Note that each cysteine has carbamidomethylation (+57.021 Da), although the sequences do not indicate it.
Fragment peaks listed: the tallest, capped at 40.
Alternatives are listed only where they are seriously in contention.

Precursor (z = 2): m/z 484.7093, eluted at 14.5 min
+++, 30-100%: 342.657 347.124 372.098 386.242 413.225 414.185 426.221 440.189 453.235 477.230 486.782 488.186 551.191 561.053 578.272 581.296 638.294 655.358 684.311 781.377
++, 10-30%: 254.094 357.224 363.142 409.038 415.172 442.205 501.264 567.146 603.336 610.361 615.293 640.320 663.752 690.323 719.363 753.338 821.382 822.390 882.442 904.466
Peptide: M(+15.99)GWTSQDK (confidence 90%)
Elemental formula: C40H61N11O15S; Error: -3.0 ppm; Explained intensity: 13%; Bonds covered: 3 of 7; Taxon: Brucella abortus; Measured neutral mass: 967.404 Da
Peak identities: 363.142 is a3; 477.230 is y4; 578.272 is y5; 821.382 is y7; 822.390 is y7 iso1

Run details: The sample material stems from Brucella abortus. The protein sample was treated with trypsin for digestion. What were the spectra measured on? timsTOF Pro.